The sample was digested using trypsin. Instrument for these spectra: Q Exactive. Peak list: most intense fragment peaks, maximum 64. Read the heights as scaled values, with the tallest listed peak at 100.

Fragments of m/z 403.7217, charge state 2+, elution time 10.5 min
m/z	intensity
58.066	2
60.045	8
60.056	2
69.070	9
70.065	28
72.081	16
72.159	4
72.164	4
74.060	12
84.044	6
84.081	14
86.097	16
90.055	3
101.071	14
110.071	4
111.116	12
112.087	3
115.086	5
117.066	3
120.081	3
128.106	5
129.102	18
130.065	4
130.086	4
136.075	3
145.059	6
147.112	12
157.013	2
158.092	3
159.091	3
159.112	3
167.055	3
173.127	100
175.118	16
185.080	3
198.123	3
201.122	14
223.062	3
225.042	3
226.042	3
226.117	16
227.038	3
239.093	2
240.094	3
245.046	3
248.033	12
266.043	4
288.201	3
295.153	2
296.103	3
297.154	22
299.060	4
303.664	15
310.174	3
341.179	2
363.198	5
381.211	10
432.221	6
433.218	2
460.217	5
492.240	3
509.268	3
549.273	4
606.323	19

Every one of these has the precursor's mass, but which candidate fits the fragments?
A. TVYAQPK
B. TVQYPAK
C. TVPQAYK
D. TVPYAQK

Candidate C, TVPQAYK.

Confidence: secure, 99%
Annotation:
imm(P): 70.065
imm(V): 72.081
a1: 74.060
imm(Q-17): 84.044
imm(K-17): 84.081
imm(Q): 101.071
y1-18: 129.102
y1-17: 130.086
imm(Y): 136.075
y1: 147.112
a2: 173.127
internal-PQ-28: 198.123
b2: 201.122
internal-PQ: 226.117
y5-17^2+: 295.153
internal-PQA: 297.154
y5^2+: 303.664
y2: 310.174
y3-18: 363.198
y3: 381.211
internal-PQAY: 460.217
y4-17: 492.240
y4: 509.268
y5: 606.323